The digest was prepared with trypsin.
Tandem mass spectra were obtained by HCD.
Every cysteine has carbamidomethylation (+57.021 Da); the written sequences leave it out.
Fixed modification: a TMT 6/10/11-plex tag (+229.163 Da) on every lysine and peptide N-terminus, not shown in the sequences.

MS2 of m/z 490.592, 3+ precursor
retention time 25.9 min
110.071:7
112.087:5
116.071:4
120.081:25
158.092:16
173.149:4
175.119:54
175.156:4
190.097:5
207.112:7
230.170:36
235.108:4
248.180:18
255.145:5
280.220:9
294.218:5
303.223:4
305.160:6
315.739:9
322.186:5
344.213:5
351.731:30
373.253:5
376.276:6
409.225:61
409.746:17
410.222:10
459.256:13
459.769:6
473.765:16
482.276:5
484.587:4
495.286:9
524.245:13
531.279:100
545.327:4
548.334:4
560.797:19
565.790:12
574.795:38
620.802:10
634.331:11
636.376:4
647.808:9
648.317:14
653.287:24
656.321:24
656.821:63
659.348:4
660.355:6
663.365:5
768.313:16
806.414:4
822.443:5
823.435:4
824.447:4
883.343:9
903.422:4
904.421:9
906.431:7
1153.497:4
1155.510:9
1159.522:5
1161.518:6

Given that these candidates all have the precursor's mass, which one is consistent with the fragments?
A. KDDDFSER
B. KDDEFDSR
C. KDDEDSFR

C; KDDEDSFR. Series b and y, matched ions: 7 for A, 9 for B and 11 for C.

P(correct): 99%
Ion assignments: imm R-NH3 = 112.087 | imm F = 120.081 | y1-NH3+ = 158.092 | y1+ = 175.119 | SF-CO internal = 207.112 | cleaved tag = 230.170 | SF internal = 235.108 | b1++ = 294.218 | y2-NH3+ = 305.160 | y2+ = 322.186 | b2++ = 351.731 | b4++ = 473.765 | prec-H2O+++ = 484.587 | y4+ = 524.245 | b5++ = 531.279 | b6-H2O++ = 565.790 | b6++ = 574.795 | y5+ = 653.287 | y6+ = 768.313 | y7+ = 883.343